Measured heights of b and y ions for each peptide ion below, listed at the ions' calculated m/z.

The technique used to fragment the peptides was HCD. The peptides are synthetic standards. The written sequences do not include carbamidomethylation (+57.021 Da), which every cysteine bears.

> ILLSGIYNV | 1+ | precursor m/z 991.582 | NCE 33
227.175,94 <b2>
232.129,23 <y2>
340.259,21 <b3>
395.193,20 <y3>
427.292,6 <b4>
484.313,100 <b5>
597.397,14 <b6>
760.460,3 <b7>

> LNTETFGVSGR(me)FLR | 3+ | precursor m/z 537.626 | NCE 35
175.119,20 <y1>
228.134,21 <b2>
288.203,1 <y2>
329.182,4 <b3>
375.224,3 <y6++>
424.759,4 <y7++>
435.271,4 <y3>
453.269,33 <y8++>
526.804,38 <y9++>
577.327,91 <y10++>
641.849,39 <y11++>
692.373,100 <y12++>
749.394,50 <y13++>
905.532,3 <y8>

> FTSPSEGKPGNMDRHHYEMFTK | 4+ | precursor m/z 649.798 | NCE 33
147.113,28 <y1>
248.160,13 <y2>
249.123,21 <b2>
395.229,10 <y3>
478.221,4 <y7++>
526.269,7 <y4>
588.264,18 <y14+++>
624.801,7 <y9++>
655.312,8 <y5>
682.314,4 <y10++>
721.995,25 <y18+++>
747.834,4 <y11++>
754.346,52 <y19+++>
783.356,39 <y20+++>
783.677,37 <b20+++>
804.856,3 <y12++>
817.360,3 <b21+++>
818.375,10 <y6>
833.367,11 <y13++>
881.893,100 <y14++>
945.941,4 <y15++>
955.434,5 <y7>
974.451,17 <y16++>
1038.973,10 <y17++>
1082.489,20 <y18++>
1092.493,6 <y8>
1131.015,4 <y19++>
1248.594,4 <y9>

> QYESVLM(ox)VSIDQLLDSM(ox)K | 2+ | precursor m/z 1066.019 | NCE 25
147.113,3 <y1>
292.129,15 <b2>
294.148,3 <y2>
381.180,19 <y3>
421.172,16 <b3>
496.207,29 <y4>
508.204,9 <b4>
607.272,11 <b5>
609.291,20 <y5>
720.356,11 <b6>
722.375,9 <y6>
867.392,15 <b7>
920.458,4 <y16++>
965.461,35 <y8>
966.460,33 <b8>
1001.989,4 <y17++>
1078.545,16 <y9>
1165.577,100 <y10>
1166.576,19 <b10>
1264.645,39 <y11>
1411.681,44 <y12>
1524.765,55 <y13>
1623.833,7 <y14>
1710.865,8 <y15>
1839.908,4 <y16>

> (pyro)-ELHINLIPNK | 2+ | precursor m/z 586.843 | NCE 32
147.113,24 <y1>
225.123,2 <b2>
261.156,15 <y2>
358.208,100 <y3>
362.182,37 <b3>
471.293,8 <y4>
474.785,7 <y8++>
475.266,21 <b4>
584.377,2 <y5>
589.309,44 <b5>
698.420,9 <y6>
702.393,70 <b6>
811.504,6 <y7>
815.477,29 <b7>

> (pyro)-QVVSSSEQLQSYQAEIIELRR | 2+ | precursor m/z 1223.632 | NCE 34
175.119,100 <y1>
310.176,38 <b3>
397.208,55 <b4>
444.304,56 <y3>
484.240,20 <b5>
689.378,38 <y11++>
700.315,18 <b7>
753.407,13 <y12++>
799.515,21 <y6>
809.949,36 <y13++>
828.373,14 <b8>
873.979,58 <y14++>
941.457,32 <b9>
982.016,23 <y16++>
999.595,15 <y8>
1025.532,16 <y17++>
1069.048,20 <y18++>
1069.516,19 <b10>
1118.582,21 <y19++>
1377.749,18 <y11>